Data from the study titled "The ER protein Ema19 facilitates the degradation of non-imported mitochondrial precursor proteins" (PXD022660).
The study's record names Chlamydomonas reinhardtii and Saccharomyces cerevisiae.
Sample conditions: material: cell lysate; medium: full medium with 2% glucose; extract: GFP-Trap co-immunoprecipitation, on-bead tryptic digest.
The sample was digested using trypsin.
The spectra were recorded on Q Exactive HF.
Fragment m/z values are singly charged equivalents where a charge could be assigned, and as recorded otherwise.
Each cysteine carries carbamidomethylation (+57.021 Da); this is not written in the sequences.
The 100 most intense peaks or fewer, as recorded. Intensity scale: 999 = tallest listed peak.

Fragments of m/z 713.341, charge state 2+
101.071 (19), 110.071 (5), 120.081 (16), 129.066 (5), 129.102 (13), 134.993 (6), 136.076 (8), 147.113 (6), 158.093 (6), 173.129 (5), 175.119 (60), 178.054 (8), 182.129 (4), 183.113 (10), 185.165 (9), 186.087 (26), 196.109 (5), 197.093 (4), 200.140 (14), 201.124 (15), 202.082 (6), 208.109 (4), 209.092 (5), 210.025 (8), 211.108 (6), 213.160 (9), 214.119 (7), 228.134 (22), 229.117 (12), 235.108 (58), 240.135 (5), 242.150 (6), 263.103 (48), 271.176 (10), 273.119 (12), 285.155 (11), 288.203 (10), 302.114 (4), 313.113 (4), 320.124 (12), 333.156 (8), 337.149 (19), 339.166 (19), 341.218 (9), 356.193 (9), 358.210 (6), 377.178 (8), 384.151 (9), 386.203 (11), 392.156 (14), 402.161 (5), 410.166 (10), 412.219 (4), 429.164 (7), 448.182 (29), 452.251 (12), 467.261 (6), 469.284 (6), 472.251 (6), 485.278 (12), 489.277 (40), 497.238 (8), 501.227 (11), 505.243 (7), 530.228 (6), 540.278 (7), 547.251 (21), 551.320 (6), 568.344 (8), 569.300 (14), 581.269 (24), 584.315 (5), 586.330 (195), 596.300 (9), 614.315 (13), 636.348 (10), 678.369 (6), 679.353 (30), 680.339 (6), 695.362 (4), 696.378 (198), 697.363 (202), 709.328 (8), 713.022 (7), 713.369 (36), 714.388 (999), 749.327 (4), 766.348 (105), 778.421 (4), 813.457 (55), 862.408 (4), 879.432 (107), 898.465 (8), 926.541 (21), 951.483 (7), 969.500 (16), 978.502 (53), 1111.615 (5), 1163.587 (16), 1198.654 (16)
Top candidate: DFGQVIGQGFSDR (confident)
Elemental formula: C62H92N18O21
Backbone bonds with an ion: 9 of 12
Protein match: Mannan polymerase I complex VAN1 subunit (VAN1, P23642)
Location: 313-325
Species: Saccharomyces cerevisiae
Neutral mass: 1424.667 Da
Order taken from the database: D1-F2, G9-F10, S11-D12
Explained peaks: 101.071 imm. Q, 120.081 imm. F, 158.093 y1-NH3+, 175.119 y1+, 235.108 a2+, 263.103 b2+, 273.119 y2-NH3+, 285.155 internal GQV, 302.114 b3-H2O+, 320.124 b3+, 333.156 internal FGQ, 341.218 internal QVI, 356.193 internal IGQG, 377.178 y3+, 448.182 b4+, 530.228 b5-NH3+, 547.251 b5+, 581.269 y5+, 709.328 y6+, 749.327 y7-NH3+, 766.348 y7+, 862.408 y8-NH3+, 879.432 y8+, 978.502 y9+, 1163.587 y11+